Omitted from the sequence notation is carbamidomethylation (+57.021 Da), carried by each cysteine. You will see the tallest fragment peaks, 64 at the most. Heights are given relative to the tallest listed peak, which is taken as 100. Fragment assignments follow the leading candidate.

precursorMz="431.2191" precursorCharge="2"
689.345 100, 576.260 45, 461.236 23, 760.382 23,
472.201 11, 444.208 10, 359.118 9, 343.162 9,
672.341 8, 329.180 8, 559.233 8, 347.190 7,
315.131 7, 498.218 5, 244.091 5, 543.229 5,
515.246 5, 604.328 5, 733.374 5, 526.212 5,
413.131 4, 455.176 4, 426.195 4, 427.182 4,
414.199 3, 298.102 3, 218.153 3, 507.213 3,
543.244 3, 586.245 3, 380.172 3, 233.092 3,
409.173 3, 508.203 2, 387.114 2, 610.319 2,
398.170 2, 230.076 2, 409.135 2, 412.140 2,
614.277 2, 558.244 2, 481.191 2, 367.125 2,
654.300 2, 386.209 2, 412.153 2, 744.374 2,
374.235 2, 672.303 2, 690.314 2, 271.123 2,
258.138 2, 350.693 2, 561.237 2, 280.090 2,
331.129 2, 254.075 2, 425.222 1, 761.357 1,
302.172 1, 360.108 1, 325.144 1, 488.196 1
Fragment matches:
218.153,y2 +AK
347.190,y3 +E
461.236,y4 +N
576.260,y5 +D
689.345,y6 +L
760.382,y7 +A
515.246,b5
329.180,y3-18
444.208,y4-17
558.244,y5-18
559.233,y5-17
498.218,b5-17
230.076,internal DN
244.091,internal NE
315.131,internal NEA
343.162,internal LDN
359.118,internal DNE
414.199,internal ALDN
472.201,internal LDNE
Suggested sequence: TALDNEAK
P(correct): 0.99
Alternative assignments: nothing close
Chemical formula: C35H60N10O15; Calculated monoisotopic mass: 860.4240 Da; Mass error: -0.4 ppm; Cleavages seen: 6 of 7; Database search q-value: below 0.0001; Source protein: OmpH-like outer membrane protein (CCNA_01991, A0A0H3C992); Location: 83-90; Organism: Caulobacter vibrioides; Neutral mass: 860.424 Da; Stretches of unproven order: A7-K8

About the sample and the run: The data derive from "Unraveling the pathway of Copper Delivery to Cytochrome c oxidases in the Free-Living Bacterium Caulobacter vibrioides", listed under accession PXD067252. The analysed material came from Caulobacter vibrioides NA1000. Sample details: strain: NA1000; material: whole cells. Proteins were cut into peptides with trypsin. These spectra were measured on timsTOF Pro.